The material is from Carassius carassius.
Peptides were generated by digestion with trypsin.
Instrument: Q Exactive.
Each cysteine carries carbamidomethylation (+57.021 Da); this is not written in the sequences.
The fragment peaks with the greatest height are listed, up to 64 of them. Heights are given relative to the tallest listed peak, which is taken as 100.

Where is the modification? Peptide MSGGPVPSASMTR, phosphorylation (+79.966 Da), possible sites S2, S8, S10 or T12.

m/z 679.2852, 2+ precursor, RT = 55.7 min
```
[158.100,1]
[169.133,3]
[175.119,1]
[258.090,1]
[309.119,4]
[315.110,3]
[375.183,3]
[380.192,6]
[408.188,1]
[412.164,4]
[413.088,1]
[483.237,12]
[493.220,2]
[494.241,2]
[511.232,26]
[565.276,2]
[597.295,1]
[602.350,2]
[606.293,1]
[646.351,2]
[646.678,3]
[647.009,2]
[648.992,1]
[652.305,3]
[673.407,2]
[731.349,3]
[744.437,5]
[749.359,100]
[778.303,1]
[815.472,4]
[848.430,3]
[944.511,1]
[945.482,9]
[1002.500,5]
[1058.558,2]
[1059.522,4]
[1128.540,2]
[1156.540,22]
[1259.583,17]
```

The assignment to S2 agrees with y7 at 749.359, y9 at 945.482 and y10 at 1002.500, while the assignment to S8 does not. Judged by y7 at 749.359, y9 at 945.482 and y10 at 1002.500, the fit is to S2 and not to S10. y7 at 749.359, y9 at 945.482 and y10 at 1002.500 can be matched with the modification on S2, but not with it on T12. The site turns out to be S2: MS[+79.9663]GGPVPSASMTR.

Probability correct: 0.99
Assigned peaks:
m/z 175.12: y1
m/z 258.09: b3-H3PO4
m/z 315.11: b4-H3PO4
m/z 375.18: y7++
m/z 412.16: b5-H3PO4
m/z 413.09: b4
m/z 494.24: y4
m/z 511.23: b6-H3PO4
m/z 565.28: y5
m/z 652.31: y6
m/z 731.35: y7-H2O
m/z 749.36: y7
m/z 848.43: y8
m/z 945.48: y9
m/z 1002.50: y10
m/z 1059.52: y11
m/z 1128.54: y12-H3PO4